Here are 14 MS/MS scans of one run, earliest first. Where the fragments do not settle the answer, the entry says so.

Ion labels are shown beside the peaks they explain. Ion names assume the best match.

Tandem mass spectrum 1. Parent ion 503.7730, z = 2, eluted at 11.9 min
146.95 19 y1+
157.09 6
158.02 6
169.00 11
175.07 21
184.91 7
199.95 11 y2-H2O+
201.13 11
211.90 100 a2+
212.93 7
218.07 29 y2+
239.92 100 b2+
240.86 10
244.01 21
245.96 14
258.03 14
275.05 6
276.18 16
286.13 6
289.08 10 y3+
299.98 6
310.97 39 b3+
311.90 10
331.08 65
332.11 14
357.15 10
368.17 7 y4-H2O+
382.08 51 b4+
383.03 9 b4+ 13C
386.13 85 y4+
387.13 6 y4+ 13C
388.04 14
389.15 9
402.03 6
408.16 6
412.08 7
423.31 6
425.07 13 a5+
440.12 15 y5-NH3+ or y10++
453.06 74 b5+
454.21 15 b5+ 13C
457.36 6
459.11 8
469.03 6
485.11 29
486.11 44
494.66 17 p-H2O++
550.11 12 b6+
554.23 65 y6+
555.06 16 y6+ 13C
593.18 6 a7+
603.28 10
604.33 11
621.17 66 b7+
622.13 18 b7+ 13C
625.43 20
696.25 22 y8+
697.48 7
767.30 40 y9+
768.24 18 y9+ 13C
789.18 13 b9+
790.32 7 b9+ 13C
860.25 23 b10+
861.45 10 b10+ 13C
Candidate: QE[-18.0106]AAAPAPAAK
Conf.: high
Not ruled out: none found

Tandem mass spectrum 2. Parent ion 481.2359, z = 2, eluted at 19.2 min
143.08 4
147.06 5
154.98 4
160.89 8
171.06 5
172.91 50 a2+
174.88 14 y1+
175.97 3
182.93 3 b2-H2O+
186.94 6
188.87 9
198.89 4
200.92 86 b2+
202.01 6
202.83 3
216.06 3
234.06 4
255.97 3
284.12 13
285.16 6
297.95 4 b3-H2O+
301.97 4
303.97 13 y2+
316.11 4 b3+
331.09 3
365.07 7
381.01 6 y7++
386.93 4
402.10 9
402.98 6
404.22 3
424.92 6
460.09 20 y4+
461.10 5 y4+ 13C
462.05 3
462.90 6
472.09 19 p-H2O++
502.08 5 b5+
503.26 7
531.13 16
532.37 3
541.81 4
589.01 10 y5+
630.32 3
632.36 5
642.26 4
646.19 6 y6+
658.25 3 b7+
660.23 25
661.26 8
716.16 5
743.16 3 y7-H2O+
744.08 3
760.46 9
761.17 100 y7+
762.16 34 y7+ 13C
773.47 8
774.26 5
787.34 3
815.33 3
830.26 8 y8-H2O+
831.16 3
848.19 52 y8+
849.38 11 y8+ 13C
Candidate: ISN[+0.9840]GEGVER
Conf.: very high
Not ruled out: none found

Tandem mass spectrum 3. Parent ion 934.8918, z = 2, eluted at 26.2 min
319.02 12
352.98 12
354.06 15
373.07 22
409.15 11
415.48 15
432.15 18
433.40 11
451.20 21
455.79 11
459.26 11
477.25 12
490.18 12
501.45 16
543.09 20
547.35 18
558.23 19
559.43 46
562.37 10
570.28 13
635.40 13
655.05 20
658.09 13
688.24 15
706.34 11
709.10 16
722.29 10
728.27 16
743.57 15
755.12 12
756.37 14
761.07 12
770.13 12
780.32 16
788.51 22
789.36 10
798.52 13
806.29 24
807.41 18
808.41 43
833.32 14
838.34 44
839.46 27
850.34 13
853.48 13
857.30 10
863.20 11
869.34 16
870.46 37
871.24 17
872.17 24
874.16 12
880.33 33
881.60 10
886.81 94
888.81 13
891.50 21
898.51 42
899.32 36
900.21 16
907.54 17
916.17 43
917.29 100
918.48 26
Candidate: unidentified

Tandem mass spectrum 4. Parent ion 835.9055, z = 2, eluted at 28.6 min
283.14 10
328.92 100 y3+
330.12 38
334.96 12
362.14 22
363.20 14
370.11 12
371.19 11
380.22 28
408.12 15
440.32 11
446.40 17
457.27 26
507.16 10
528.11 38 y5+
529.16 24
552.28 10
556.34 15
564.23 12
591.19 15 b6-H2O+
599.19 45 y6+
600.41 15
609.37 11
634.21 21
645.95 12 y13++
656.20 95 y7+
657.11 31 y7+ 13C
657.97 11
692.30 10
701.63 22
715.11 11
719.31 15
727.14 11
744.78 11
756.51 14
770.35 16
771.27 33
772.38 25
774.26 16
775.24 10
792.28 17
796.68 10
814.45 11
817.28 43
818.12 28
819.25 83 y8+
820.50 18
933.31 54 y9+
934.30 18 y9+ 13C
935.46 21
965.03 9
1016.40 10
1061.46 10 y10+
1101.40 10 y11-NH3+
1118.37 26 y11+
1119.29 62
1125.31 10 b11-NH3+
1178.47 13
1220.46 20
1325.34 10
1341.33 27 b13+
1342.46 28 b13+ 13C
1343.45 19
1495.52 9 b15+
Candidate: YTDATGKNYGAAQPGR as its M+1 isotope
Conf.: very high
Not ruled out: none found

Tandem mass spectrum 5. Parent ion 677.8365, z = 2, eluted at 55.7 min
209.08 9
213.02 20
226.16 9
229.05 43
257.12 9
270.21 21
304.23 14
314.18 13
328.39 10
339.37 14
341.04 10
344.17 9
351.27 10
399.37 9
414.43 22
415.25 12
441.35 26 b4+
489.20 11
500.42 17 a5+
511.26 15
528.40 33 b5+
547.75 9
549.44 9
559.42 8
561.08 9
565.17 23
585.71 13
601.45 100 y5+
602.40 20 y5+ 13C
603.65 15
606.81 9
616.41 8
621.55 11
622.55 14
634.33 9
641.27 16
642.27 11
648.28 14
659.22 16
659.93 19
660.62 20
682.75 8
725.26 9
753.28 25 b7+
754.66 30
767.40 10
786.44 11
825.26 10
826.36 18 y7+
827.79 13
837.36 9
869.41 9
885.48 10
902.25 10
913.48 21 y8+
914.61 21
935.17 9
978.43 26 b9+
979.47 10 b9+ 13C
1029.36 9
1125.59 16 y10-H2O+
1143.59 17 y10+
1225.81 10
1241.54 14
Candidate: IPDDSPQPKLDE as its M+1 isotope
Conf.: very high
Not ruled out: none found

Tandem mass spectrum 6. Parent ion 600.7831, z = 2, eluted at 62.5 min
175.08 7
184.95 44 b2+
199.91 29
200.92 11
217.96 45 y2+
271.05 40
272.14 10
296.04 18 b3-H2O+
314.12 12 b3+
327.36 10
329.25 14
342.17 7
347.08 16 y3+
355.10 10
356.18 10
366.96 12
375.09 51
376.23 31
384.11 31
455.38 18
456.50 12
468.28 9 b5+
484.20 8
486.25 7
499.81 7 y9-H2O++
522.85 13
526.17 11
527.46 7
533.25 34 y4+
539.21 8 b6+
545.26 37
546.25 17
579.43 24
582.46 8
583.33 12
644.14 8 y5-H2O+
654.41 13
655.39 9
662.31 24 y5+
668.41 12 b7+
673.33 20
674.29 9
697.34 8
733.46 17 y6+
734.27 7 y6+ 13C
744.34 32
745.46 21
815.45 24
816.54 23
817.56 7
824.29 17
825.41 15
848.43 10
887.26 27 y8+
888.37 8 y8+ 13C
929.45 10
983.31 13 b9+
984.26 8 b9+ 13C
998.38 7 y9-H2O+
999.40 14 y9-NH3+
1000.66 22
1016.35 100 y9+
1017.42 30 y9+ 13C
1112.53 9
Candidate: ALEGD[-18.0106]AEWEAK
Conf.: low
Not ruled out: ALE[-18.0106]GDAEWEAK (very low)

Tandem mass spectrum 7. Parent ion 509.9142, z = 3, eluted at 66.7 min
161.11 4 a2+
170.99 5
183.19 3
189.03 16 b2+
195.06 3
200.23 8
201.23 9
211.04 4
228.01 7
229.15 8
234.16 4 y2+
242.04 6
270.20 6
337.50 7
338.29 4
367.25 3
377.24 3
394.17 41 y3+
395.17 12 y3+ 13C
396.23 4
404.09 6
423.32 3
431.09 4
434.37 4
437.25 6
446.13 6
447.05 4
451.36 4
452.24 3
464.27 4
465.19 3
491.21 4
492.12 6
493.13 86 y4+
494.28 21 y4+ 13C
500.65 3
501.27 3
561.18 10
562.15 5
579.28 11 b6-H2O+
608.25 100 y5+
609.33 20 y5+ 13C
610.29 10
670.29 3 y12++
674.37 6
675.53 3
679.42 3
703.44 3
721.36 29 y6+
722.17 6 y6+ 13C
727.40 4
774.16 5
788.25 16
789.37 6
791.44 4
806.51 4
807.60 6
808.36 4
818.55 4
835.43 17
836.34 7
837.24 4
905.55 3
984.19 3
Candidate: STVGHDLN[-17.0265]LDVC[+57.0215]SK
Conf.: low
Not ruled out: none found

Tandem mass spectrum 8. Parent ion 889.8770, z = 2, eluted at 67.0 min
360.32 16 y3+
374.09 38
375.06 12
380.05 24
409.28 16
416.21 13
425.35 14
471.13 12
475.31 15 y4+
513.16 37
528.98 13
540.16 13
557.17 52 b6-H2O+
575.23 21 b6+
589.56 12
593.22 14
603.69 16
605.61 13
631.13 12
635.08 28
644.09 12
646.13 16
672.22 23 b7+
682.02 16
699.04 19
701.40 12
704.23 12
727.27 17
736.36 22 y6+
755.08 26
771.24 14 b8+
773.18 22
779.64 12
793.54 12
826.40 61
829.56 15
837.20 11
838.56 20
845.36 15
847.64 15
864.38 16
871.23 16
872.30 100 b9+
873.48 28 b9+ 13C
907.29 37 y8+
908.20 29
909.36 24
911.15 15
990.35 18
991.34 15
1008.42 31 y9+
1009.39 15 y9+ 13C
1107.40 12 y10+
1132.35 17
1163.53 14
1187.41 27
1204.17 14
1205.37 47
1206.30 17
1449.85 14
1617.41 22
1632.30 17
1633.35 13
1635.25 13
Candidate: GM[+15.9949]GESN[-17.0265]PVTGNTC[+57.0215]DNVK
Conf.: moderate
Not ruled out: none found

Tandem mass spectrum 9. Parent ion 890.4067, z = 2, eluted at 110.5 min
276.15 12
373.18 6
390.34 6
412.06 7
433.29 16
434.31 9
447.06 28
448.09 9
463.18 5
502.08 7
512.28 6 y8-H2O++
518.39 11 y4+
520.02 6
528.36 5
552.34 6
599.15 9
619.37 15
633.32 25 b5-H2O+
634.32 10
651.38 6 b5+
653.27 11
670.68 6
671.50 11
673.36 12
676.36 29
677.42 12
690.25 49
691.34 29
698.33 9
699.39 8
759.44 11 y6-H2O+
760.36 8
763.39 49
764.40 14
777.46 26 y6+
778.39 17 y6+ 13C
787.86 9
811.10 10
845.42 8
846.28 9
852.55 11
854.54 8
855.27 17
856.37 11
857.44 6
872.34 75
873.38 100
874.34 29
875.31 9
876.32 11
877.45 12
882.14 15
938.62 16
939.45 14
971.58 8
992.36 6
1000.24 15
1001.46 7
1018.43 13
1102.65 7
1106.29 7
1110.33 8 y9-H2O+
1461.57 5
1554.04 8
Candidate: NPEYFSTYMQEELK as its M+1 isotope
Conf.: low
Not ruled out: none found

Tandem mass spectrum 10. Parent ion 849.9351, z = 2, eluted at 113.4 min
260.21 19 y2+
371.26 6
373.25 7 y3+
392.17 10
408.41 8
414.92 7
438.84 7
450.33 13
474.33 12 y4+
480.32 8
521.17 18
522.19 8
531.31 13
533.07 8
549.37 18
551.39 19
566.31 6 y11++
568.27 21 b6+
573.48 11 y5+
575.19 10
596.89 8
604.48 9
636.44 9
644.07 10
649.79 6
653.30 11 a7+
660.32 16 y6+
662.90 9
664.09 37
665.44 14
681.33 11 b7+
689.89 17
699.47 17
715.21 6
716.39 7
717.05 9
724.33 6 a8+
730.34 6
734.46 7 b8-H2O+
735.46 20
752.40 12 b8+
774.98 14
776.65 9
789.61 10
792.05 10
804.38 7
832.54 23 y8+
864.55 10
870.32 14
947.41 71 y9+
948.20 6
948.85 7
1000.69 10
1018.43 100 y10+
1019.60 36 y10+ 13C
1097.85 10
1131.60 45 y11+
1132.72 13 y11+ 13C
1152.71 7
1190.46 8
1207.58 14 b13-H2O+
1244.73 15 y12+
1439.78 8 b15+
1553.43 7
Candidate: DANGN[-17.0265]LLADGDSVTIIK
Conf.: low
Not ruled out: DAN[-17.0265]GNLLADGDSVTIIK (very low)

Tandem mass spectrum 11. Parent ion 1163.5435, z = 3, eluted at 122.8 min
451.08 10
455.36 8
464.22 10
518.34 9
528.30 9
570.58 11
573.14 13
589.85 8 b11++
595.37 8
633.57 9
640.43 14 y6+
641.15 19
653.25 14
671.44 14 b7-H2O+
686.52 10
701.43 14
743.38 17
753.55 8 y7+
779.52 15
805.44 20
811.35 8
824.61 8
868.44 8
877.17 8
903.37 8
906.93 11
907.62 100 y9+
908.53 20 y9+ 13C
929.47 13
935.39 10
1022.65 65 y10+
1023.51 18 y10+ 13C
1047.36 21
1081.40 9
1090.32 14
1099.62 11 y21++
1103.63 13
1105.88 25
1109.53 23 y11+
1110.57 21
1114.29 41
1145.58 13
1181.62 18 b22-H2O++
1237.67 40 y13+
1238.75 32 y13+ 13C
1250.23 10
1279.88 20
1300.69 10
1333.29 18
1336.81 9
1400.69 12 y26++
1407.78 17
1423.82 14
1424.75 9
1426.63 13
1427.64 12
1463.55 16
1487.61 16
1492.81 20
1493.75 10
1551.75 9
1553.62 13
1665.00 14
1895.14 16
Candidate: SQGN[+0.9840]MAVTYKPLSDSDWQELGASDPGLASGDYK
Conf.: low
Not ruled out: SQGNMAVTYKPLSDSDWQELGASDPGLASGDYK as its M+1 isotope (very low); SQ[+0.9840]GNMAVTYKPLSDSDWQELGASDPGLASGDYK (very low)

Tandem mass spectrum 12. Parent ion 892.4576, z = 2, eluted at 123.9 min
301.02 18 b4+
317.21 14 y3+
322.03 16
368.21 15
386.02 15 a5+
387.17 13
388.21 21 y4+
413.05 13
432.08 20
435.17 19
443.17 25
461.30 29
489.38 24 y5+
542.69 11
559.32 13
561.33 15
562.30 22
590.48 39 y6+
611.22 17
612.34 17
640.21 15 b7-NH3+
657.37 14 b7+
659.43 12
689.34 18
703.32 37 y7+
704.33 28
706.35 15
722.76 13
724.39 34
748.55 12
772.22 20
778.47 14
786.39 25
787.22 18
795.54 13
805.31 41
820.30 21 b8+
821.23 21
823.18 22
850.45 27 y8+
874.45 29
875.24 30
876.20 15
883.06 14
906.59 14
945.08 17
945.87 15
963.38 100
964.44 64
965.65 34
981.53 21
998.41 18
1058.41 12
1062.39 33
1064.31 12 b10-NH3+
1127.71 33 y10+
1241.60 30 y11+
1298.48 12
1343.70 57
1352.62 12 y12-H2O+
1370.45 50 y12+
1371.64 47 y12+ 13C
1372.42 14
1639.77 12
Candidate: N[+0.9840]GAGIENYNFITTAGLK
Conf.: high
Not ruled out: none found

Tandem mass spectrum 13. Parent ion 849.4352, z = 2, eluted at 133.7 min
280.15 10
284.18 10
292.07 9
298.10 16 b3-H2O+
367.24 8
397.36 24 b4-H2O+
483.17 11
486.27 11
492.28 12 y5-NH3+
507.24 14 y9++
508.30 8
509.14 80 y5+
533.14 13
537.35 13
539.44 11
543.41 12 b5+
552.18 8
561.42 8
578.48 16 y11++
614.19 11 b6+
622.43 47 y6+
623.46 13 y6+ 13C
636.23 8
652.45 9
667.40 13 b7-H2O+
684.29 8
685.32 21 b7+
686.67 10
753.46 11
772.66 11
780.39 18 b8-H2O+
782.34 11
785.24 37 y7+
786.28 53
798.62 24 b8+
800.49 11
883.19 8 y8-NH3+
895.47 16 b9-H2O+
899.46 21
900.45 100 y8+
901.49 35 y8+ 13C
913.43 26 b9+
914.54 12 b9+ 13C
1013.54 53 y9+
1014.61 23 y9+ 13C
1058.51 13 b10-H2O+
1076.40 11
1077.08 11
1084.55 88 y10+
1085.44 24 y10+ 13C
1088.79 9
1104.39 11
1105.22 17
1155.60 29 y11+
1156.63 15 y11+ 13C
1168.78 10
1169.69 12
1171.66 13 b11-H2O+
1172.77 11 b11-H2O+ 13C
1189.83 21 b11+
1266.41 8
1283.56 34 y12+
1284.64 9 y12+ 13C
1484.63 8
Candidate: ITTVQAAIDYIN[-17.0265]GHQA
Conf.: low
Not ruled out: ITTVQAAIDYINGHQ[-17.0265]A (very low)

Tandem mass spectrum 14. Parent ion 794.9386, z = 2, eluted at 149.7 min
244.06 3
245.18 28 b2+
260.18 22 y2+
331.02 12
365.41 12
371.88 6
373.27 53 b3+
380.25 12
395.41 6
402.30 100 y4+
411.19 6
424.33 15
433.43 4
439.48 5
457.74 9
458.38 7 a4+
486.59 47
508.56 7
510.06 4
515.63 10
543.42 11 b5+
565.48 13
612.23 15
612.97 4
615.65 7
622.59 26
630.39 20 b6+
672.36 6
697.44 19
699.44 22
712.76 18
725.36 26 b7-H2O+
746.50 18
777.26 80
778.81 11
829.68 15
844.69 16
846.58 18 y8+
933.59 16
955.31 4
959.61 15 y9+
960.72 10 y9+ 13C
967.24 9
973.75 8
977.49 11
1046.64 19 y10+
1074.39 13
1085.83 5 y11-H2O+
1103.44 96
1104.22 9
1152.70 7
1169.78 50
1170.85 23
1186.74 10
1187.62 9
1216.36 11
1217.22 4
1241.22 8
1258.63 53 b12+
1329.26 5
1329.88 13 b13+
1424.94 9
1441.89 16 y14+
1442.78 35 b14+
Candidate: FN[-17.0265]QIGSLTETLAAIK
Conf.: low
Not ruled out: FNQ[-17.0265]IGSLTETLAAIK (very low)

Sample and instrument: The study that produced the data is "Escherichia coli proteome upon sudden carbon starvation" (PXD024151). The sample was taken from Escherichia coli. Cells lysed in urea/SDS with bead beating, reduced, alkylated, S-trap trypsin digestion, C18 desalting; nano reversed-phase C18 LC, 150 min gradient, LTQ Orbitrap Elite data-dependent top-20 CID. Experimental condition: material: cells. Digested with trypsin. Mass spectrometer LTQ Orbitrap Elite, fragmentation CID. Fragment masses are of low resolution, good to about 0.5 m/z.